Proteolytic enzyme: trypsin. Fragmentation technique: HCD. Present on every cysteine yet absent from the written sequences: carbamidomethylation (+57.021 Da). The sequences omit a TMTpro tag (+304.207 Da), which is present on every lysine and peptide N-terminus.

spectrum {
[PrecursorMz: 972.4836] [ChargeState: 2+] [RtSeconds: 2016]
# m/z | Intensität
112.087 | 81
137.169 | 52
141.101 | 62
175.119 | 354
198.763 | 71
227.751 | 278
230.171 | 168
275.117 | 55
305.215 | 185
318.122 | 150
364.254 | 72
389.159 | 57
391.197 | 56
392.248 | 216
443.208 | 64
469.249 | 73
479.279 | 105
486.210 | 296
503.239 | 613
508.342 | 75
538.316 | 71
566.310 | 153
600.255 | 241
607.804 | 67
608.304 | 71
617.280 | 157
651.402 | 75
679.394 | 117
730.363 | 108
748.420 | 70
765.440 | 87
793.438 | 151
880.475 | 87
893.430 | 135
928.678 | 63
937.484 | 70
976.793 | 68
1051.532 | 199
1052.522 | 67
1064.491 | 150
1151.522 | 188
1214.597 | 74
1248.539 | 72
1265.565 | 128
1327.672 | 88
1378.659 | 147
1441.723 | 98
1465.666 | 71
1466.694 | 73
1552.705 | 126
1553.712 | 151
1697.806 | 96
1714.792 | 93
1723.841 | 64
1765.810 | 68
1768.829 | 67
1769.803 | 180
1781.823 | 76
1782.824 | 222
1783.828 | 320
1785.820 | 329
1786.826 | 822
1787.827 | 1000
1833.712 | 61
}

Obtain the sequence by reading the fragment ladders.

Precursor neutral mass is 1942.953 Da (m/z 972.4836, charge state 2+).

The y ions, taken from the C-terminus, build up from water plus a proton (19.018):
y1 175.119: +156.101 = R
y ion 503.239: +328.120 = a gap of unknown composition
y ion 617.280: +114.041 = N
y ion 730.363: +113.083 = L/I
y ion 893.430: +163.067 = Y
y ion 1064.491: +171.061 = a gap that may be G + N (this step gives no order)
y ion 1151.522: +87.031 = S
y ion 1265.565: +114.043 = N
y ion 1378.659: +113.094 = L/I
y ion 1552.705: +174.046 = perhaps S + S
Gap between the last y ion and the whole peptide (MH+): 391.25 = S with the terminal +304.21

The b series goes from the N-terminus, and its starting value is a proton (1.007):
b1 392.248: +391.241 = S with the terminal +304.21
b2 479.279: +87.031 = S
b3 566.310: +87.031 = S
b4 679.394: +113.084 = L/I
b5 793.438: +114.044 = N
b6 880.475: +87.037 = S
b7 937.484: +57.009 = G
b8 1051.532: +114.048 = N
b9 1214.597: +163.065 = Y
b10 1327.672: +113.075 = L/I
b11 1441.723: +114.051 = N

Putting the steps together: SSSLNSGNYLN<gap 328.120>R. This is not a full sequence. L is written for L/I.

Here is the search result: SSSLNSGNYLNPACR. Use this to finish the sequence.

PAC(+57.02) accounts for the 328.120 gap (calc. 328.121).
Calculated mass 1942.949 Da; observed 1942.953 Da.

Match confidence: 0.99
Explained peaks:
  112.087 immonium R-NH3
  175.119 y1
  305.215 whole tag
  318.122 y2-NH3
  364.254 a1
  389.159 y3-NH3
  391.197 int. NYL
  392.248 b1
  479.279 b2
  486.210 y4-NH3
  503.239 y4
  538.316 a3
  566.310 b3
  600.255 y5-NH3
  617.280 y5
  651.402 a4
  679.394 b4
  730.363 y6
  765.440 a5
  793.438 b5
  880.475 b6
  893.430 y7
  937.484 b7
  1051.532 b8
  1064.491 y9
  1151.522 y10
  1214.597 b9
  1248.539 y11-NH3
  1265.565 y11
  1327.672 b10
  1378.659 y12
  1441.723 b11
  1465.666 y13
  1552.705 y14
  1553.712 y14 isotope